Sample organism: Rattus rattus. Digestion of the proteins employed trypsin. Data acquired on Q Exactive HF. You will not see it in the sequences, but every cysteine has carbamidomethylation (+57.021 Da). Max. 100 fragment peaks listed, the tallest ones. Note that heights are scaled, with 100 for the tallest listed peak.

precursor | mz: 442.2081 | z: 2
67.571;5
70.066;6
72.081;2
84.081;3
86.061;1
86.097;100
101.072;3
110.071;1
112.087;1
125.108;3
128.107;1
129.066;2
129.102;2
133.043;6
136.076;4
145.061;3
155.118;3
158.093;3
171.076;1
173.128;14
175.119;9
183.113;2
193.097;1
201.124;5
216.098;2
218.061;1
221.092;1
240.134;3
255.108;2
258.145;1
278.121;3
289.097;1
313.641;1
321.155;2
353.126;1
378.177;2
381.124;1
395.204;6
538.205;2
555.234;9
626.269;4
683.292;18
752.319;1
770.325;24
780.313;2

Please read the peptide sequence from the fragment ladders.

The precursor appears at m/z 442.2081 with charge 2+; its neutral mass is 882.402 Da.

y ladder as read from the C-terminus, with water plus a proton (19.018) as the base:
y1 175.119: +156.101 = R
y3 395.204: +220.085 = tentatively G + Y, order unknown
y4 555.234: +160.030 = C(+57.02)
y5 626.269: +71.035 = A
y6 683.292: +57.023 = G
y7 770.325: +87.033 = S
From the end of the y ladder to the whole peptide (MH+): 113.08 = L/I

The b ions, taken from the N-terminus, build up from a proton (1.007):
b2 201.124: +200.117 = tentatively L/I + S, or T + V, order unknown
b3 258.145: +57.021 = G

These steps get as far as LSGAC{220.085}R, leaving the gaps open. Leu and Ile weigh the same, so both are written L.

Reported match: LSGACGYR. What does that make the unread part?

The gap of 220.085 is GY, calculated 220.085.
Total: 882.402 Da calculated, 882.402 Da from the precursor.

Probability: 99%
Annotation:
86.097,Imm-L/I
101.072,internal GA-CO
112.087,Imm-R-NH3
129.066,internal GA
133.043,Imm-C(cam)
136.076,Imm-Y
145.061,internal SG
158.093,y1-NH3
173.128,a2
175.119,y1
183.113,b2-H2O
193.097,internal GY-CO
201.124,b2
216.098,internal SGA
218.061,internal CG
221.092,internal GY
240.134,b3-H2O
258.145,b3
278.121,y4++
289.097,internal GAC
313.641,y5++
321.155,y2-NH3
378.177,y3-NH3
381.124,internal CGY
395.204,y3
538.205,y4-NH3
555.234,y4
626.269,y5
683.292,y6
752.319,y7-H2O
770.325,y7